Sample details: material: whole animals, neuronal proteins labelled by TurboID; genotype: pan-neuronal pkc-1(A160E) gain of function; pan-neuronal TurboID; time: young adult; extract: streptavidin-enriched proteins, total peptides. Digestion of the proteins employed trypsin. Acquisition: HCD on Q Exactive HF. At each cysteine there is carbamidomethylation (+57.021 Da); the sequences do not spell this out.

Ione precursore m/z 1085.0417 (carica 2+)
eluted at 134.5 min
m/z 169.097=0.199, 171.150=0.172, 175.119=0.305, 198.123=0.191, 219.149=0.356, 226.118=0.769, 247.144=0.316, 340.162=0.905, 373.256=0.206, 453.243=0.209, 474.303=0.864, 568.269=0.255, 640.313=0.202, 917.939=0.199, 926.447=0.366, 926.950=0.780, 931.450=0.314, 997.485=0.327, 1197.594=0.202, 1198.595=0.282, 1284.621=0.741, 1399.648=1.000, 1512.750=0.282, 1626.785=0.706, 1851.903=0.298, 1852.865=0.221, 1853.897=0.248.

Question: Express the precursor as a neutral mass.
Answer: Subtract 1.00728 from the m/z and multiply the result by 2: 2168.069 Da.

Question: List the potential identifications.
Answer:
#1 FVAPQNLDSLSNYMDTVVR (good, 90%)

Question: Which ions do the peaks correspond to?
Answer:
y1	175.119
y3	373.256
y4	474.303
y8	997.485
y10	1197.594
y11	1284.621
y12	1399.648
y13	1512.750
y14	1626.785
y16	1851.903
y16++	926.447
b2	247.144
y16-NH3++	917.939
b6-NH3	640.313
a2	219.149
int(AP)	169.097
int(PQ-CO)	198.123
int(PQ)	226.118
int(PQN)	340.162
int(PQNL)	453.243
int(PQNLD)	568.269
y16++ iso1	926.950
y10 iso1	1198.595

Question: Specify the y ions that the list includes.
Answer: y1, y3, y4, y8, y10, y11, y12, y13, y14 and y16.

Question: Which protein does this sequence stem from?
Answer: Retinoid-inducible serine carboxypeptidase (CELE_Y32F6A.5, G5EDP0), residues 293 to 311.